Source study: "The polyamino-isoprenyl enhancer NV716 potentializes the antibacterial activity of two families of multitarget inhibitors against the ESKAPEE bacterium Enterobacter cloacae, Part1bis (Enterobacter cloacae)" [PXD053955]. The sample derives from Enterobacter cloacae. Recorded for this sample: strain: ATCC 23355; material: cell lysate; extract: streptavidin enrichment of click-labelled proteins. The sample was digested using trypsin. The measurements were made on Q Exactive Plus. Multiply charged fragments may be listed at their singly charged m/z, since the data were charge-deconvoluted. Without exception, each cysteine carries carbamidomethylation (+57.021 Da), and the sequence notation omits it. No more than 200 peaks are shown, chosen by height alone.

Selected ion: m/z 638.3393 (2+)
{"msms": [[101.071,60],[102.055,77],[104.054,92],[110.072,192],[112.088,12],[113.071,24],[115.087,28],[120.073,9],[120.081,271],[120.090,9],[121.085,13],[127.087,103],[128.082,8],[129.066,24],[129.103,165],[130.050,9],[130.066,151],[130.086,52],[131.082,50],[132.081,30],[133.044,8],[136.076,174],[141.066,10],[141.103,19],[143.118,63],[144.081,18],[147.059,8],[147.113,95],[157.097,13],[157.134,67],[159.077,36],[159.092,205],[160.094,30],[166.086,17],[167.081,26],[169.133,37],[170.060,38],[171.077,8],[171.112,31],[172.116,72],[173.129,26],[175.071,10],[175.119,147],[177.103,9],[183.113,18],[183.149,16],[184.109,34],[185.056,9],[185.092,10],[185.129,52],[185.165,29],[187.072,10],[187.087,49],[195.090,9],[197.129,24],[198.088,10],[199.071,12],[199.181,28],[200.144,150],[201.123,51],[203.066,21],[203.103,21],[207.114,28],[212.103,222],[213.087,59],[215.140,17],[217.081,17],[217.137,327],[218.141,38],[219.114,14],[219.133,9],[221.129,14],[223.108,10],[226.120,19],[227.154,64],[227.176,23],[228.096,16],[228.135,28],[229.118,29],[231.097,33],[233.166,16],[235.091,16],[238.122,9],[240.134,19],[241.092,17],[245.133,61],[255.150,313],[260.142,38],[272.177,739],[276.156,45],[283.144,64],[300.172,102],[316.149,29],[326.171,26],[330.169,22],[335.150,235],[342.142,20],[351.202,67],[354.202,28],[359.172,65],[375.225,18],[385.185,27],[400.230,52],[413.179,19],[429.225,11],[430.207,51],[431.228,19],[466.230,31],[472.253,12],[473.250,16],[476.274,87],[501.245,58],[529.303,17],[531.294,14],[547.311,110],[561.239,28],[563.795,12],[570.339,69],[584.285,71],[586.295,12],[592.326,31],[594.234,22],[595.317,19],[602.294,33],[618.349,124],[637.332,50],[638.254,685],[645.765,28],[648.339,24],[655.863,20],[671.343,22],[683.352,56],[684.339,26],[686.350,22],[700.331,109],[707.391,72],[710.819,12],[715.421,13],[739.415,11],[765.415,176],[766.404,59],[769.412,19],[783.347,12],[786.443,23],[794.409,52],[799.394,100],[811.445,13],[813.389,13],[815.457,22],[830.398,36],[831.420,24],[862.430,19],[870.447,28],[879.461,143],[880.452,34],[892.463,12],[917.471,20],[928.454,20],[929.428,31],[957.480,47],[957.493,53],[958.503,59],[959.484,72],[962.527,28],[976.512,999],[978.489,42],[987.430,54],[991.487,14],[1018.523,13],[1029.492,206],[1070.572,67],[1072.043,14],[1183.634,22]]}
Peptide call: WLPNFAATVEK - very strong, 99%
Mods: none
Elemental formula: C61H90N14O16
Monoisotopic mass: 1274.6659 Da
Error: -1.5 ppm
Intensity explained: 36%
Cleavages seen: 9 of 10
Neutral mass: 1274.664 Da
Residues the ladder does not order: W1-L2
Fragment ions: 102.06 immonium E, 120.08 immonium F, 121.09 immonium F iso1, 129.10 y1-H2O, 130.09 y1-NH3, 147.11 y1, 159.09 immonium W, 160.09 immonium W iso1, 272.18 a2, 276.16 y2, 300.17 b2, 330.17 int TVE, 359.17 int PNF, 375.23 y3, 430.21 int PNFA, 431.23 y8-H2O++, 476.27 y4, 501.25 int PNFAA, 529.30 y5-H2O, 547.31 y5, 602.29 int PNFAAT, 618.35 y6, 765.42 y7, 862.43 y8-NH3, 879.46 y8, 958.50 y9-H2O, 959.48 y9-NH3, 976.51 y9